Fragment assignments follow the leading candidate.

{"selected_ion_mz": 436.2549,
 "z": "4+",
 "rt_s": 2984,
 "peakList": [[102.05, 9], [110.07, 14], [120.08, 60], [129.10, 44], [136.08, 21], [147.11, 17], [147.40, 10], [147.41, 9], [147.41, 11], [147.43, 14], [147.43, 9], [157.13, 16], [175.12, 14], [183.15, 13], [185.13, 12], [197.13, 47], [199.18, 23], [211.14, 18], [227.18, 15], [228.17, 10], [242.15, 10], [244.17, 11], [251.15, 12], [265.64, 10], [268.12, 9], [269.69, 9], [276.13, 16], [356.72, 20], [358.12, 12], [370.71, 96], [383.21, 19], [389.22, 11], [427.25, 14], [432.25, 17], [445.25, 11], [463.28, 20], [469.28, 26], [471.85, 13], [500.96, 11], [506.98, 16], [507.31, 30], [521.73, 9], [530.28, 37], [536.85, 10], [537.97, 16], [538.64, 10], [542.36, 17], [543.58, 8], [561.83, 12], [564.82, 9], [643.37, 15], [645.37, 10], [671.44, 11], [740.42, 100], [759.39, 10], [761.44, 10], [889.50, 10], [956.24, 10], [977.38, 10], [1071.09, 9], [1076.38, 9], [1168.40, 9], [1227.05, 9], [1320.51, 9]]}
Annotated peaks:
mz,ion
175.12,y1
383.21,y3
530.28,y4
265.64,y4^2+
643.37,y5
740.42,y6
370.71,y6^2+
427.25,y7^2+
564.82,y10^2+
500.96,y13^3+
242.15,b2
889.50,b8
445.25,b8^2+
276.13,internal GFA
389.22,internal GFAL
110.07,imm H
120.08,imm F
Top candidate: LQKIMGFALPLFHAR - 99%
PTMs: none; Chemical formula: C83H132N22O17S; Backbone bonds with an ion: 8 of 14; Precursor neutral mass: 1740.990 Da

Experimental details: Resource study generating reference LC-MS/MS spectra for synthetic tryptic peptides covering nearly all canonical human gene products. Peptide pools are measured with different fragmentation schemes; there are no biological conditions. Sample conditions: run type: standard. How were the ions fragmented? By HCD. Source: synthetic peptides.